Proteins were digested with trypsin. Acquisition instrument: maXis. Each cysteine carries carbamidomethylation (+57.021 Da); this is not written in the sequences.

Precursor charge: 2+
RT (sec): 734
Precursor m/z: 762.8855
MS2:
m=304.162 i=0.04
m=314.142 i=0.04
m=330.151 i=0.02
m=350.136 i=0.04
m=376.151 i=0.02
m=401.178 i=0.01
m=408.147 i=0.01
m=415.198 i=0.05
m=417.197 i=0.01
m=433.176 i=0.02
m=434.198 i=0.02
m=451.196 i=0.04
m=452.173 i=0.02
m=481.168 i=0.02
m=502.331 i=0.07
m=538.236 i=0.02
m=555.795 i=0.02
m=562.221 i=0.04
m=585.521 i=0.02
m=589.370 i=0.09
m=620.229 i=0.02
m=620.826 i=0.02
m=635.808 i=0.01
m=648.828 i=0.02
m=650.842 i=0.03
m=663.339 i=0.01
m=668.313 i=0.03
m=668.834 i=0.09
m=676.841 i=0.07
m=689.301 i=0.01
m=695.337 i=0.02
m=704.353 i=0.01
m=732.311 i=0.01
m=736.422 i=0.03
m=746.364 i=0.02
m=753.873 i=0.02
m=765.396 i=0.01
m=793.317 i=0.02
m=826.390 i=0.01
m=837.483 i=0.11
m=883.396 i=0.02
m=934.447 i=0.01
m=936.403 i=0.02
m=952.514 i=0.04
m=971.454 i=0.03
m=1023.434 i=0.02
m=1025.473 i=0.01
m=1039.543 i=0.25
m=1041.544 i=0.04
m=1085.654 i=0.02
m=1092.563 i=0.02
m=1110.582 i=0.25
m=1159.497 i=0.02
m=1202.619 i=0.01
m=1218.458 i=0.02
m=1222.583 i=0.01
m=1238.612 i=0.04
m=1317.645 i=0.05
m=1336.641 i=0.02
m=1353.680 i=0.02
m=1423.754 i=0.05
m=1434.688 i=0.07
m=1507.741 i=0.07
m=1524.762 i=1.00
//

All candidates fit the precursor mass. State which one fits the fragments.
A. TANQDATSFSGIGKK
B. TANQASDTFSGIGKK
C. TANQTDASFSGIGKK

Chosen: B (TANQASDTFSGIGKK). Matched fragment ions of the b and y series: 9 for A, 12 for B and 9 for C.

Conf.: high, 99%
Peak assignments: parent (1524.762); y11 (1110.582); y10 (1039.543); y8 (837.483); y6 (589.370); y13²⁺ (676.841); y5 (502.331); b4 (415.198); y9 (952.514); y7 (736.422); y11²⁺ (555.795); b9 (936.403); y11-H2O (1092.563); parent-H2O²⁺ (753.873); b10 (1023.434); int NQAS (401.178)